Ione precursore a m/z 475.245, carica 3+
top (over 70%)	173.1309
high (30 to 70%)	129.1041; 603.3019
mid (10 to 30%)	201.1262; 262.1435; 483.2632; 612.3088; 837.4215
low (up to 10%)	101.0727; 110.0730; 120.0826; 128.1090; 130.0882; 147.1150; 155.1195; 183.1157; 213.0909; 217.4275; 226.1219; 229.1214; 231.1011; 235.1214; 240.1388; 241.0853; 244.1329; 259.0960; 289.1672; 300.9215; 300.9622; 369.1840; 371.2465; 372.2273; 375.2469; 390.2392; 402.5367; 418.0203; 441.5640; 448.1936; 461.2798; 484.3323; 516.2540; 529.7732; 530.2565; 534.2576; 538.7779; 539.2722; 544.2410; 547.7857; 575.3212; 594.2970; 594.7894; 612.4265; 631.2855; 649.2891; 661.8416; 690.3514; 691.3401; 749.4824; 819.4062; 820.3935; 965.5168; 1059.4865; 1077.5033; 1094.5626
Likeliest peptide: TVEEKFDNAKDK (0.99)
Modifications: none; Monoisotopic mass: 1422.6991 Da; Backbone bonds with an ion: 11 of 11; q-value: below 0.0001; Residues whose order the peaks leave open: none
Peak labels: 120.0826: Imm-F, 129.1041: y1-H2O, 130.0882: y1-NH3, 147.1150: y1, 173.1309: a2, 183.1157: b2-H2O, 201.1262: b2, 229.1214: internal-VE, 231.1011: internal-EE-CO, 241.0853: internal-EE-H2O, 244.1329: y2-H2O, 259.0960: internal-EE, 262.1435: y2, 372.2273: y3-H2O, 390.2392: y3, 441.5640: y11+++, 461.2798: y4, 483.2632: y8++, 538.7779: y9-H2O++, 539.2722: y9-NH3++, 547.7857: y9++, 575.3212: y5, 603.3019: y10-H2O++, 612.3088: y10++, 661.8416: y11++, 690.3514: y6, 819.4062: y7-H2O, 820.3935: y7-NH3, 837.4215: y7, 965.5168: y8, 1094.5626: y9

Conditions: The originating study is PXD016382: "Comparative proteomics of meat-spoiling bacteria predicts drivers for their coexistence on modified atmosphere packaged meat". Digest: trypsin. Spectra from Q Exactive HF-X, fragmentation method HCD.